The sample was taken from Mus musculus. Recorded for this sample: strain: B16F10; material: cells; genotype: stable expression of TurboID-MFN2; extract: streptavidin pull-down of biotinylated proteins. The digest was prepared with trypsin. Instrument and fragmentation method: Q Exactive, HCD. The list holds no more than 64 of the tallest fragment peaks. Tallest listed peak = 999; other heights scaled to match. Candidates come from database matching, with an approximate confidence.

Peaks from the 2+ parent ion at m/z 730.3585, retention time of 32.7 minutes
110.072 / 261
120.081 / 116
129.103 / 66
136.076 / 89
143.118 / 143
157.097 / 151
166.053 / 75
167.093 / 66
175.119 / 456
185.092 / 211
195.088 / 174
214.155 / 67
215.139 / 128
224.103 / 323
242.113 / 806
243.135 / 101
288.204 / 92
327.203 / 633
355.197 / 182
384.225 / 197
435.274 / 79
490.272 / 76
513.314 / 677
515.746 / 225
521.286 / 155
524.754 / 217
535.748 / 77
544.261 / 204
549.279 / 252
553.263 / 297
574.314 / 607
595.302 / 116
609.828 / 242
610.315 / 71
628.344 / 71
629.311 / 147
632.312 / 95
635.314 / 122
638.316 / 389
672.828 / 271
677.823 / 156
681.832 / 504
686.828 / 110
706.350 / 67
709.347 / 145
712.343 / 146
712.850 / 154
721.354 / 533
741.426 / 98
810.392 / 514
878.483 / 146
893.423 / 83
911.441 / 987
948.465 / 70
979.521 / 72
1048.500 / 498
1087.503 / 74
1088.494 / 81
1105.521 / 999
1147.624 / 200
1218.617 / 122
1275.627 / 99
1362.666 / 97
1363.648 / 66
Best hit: PSGIGHTTNC[Carbamidomethyl]FLR [firm, 99%]
PTMs: carbamidomethylation on C10 | Elemental formula: C62H98N20O19S | Mass error: -0.9 ppm | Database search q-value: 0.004 | Source protein: Mitofusin-2 (Mfn2, Q80U63) | Residues: 123-135 | Protein's organism: Mus musculus | Precursor neutral mass: 1458.702 Da | Stretches of unproven order: none
Labelled peaks: H immonium = 110.07, F immonium = 120.08, a2+ = 157.10, int GH-CO = 167.09, y1+ = 175.12, b2+ = 185.09, int GH = 195.09, b3-H2O+ = 224.10, b3+ = 242.11, y2+ = 288.20, a4+ = 327.20, b4+ = 355.20, y3+ = 435.27, y8-H2O++ = 515.75, a6+ = 521.29, y8++ = 524.75, y9-H2O++ = 544.26, b6+ = 549.28, y9++ = 553.26, y4+ = 595.30, y11-H2O++ = 629.31, b7-H2O+ = 632.31, y11++ = 638.32, y12-H2O++ = 672.83, y12++ = 681.83, y5+ = 709.35, precursor-H2O++ = 721.35, y6+ = 810.39, y7-H2O+ = 893.42, y7+ = 911.44, y8+ = 1048.50, y9-H2O+ = 1087.50, y9-NH3+ = 1088.49, y9+ = 1105.52, y11+ = 1275.63, y12+ = 1362.67